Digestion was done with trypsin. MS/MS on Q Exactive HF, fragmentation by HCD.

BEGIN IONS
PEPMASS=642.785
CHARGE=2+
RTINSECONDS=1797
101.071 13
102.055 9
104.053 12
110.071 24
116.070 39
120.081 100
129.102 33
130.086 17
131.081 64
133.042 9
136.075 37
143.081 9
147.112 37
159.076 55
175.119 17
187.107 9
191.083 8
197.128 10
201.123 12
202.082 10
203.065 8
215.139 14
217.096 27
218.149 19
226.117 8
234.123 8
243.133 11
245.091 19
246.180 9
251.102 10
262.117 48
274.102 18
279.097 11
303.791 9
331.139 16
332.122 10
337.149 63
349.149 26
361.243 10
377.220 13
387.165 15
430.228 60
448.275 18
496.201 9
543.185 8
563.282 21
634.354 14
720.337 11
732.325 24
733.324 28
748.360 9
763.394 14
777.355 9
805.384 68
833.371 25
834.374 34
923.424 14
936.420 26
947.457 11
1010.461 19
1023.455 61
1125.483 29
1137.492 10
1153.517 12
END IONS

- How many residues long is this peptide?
  It contains 12 residues.

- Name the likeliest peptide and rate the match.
  FNSMGNAGEMVK
Estimated probability: 0.99
Alternatives: n/a

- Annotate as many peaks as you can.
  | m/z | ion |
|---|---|
| 147.112 | y1 +K |
| 246.180 | y2 +V |
| 377.220 | y3 +M |
| 563.282 | y5 +GE |
| 748.360 | y7 +NA |
| 805.384 | y8 +G |
| 936.420 | y9 +M |
| 1023.455 | y10 +S |
| 1137.492 | y11 +N |
| 262.117 | b2 +FN |
| 349.149 | b3 +S |
| 129.102 | y1-H2O |
| 130.086 | y1-NH3 |
| 245.091 | b2-NH3 |
| 331.139 | b3-H2O |
| 332.122 | b3-NH3 |
| 234.123 | a2 |
| 102.055 | imm E |
| 104.053 | imm M |
| 120.081 | imm F |

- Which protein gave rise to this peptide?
  Talin-2-like (LOC116304195, A0A6P8IU60, Actinia tenebrosa), residues 835 to 846.

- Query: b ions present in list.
  b2 and b3.

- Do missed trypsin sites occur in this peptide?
  Zero.